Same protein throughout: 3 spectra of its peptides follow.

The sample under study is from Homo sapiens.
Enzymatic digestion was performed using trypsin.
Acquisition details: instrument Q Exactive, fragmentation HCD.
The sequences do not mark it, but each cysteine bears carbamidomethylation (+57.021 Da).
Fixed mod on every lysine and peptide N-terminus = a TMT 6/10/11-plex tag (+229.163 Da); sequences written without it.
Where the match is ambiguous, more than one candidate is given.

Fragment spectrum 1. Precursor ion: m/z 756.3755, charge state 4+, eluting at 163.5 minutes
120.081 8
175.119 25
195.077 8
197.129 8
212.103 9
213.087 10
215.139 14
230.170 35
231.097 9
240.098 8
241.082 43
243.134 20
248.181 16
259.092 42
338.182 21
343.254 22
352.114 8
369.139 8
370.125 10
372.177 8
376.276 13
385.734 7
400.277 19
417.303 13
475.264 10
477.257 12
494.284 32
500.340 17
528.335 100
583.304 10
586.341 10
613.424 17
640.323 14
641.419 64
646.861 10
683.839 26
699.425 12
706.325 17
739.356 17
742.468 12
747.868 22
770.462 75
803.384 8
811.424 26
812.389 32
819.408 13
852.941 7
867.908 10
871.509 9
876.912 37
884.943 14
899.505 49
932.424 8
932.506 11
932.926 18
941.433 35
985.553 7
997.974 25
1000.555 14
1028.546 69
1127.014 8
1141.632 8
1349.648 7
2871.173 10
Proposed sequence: LGQLEEELEEEQSNSELLNDRYR
Chance of being right: 0.99
Matched peaks:
175.119,y1+
215.139,internal LE-CO
230.170,whole tag
231.097,internal EE-CO
241.082,internal EE-H2O
243.134,internal LE
259.092,internal EE
338.182,y2+
343.254,b1+
372.177,internal LEE
400.277,b2+
475.264,y7++
477.257,y3-NH3+
494.284,y3+
500.340,a3+
528.335,b3+
583.304,y9++
613.424,a4+
640.323,y10++
641.419,b4+
683.839,y11++
706.325,y5-NH3+
739.356,y12-NH3++
742.468,a5+
747.868,y12++
770.462,b5+
803.384,y13-H2O++
812.389,y13++
819.408,y6-NH3+
867.908,y14-H2O++
871.509,a6+
876.912,y14++
899.505,b6+
932.424,y15-H2O++
932.926,y15-NH3++
941.433,y15++
997.974,y16++
1000.555,a7+
1028.546,b7+
1127.014,y18++
1141.632,b8+
1349.648,y11-NH3+

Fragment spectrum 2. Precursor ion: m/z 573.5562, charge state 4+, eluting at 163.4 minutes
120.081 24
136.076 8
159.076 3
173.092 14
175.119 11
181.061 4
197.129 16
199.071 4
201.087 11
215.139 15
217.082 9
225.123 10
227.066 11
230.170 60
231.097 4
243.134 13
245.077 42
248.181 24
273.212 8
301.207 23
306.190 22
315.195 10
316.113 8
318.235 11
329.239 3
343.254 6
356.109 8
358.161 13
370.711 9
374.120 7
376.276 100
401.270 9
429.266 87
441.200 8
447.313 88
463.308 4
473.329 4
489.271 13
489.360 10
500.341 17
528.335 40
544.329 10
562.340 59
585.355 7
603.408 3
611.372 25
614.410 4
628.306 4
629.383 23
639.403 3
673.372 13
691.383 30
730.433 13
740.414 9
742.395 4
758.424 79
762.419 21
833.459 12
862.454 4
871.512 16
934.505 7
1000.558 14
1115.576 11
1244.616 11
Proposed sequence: AQVTELEDELTAAEDAK
Chance of being right: 0.99
Matched peaks:
173.092,internal TA
197.129,internal LT-H2O
201.087,internal AE
215.139,internal LT
217.082,internal ED-CO
225.123,internal EL-H2O
227.066,internal ED-H2O
230.170,whole tag
231.097,internal TE
243.134,internal EL
245.077,internal ED
273.212,a1+
301.207,b1+
316.113,internal AED
356.109,internal EDE-H2O
358.161,internal LED
374.120,internal EDE
376.276,y1+
401.270,a2+
429.266,b2+
447.313,y2+
500.341,a3+
528.335,b3+
544.329,y3-H2O+
562.340,y3+
611.372,b4-H2O+
629.383,b4+
673.372,y4-H2O+
691.383,y4+
730.433,a5+
740.414,b5-H2O+
758.424,b5+
762.419,y5+
833.459,y6+
871.512,b6+
934.505,y7+
1000.558,b7+
1115.576,b8+
1244.616,b9+

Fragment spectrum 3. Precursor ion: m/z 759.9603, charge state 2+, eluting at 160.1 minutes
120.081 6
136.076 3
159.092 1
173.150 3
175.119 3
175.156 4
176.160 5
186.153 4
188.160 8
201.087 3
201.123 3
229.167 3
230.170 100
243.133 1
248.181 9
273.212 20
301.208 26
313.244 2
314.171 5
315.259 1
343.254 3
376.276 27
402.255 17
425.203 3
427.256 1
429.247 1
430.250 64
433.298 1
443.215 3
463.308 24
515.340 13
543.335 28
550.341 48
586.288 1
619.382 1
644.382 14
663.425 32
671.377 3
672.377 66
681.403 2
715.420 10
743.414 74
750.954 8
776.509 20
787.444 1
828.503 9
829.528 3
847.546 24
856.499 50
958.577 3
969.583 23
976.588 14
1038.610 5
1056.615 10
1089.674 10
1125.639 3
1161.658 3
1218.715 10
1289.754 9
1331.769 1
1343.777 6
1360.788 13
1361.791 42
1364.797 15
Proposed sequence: AELEALLSSK
Chance of being right: 0.99
Matched peaks:
201.087,internal EA
201.123,internal LS
230.170,whole tag
243.133,internal EL
273.212,a1+
301.208,b1+
314.171,internal LEA
376.276,y1+
402.255,a2+
427.256,internal LEAL
430.250,b2+
443.215,internal ELEA
463.308,y2+
515.340,a3+
543.335,b3+
550.341,y3+
644.382,a4+
663.425,y4+
672.377,b4+
715.420,a5+
743.414,b5+
750.954,parent-H2O++
776.509,y5+
828.503,a6+
829.528,y6-H2O+
847.546,y6+
856.499,b6+
958.577,y7-H2O+
969.583,b7+
976.588,y7+
1038.610,b8-H2O+
1056.615,b8+
1089.674,y8+
1125.639,b9-H2O+
1218.715,y9+

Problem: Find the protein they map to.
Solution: Myosin-14 (MYH14, Q7Z406).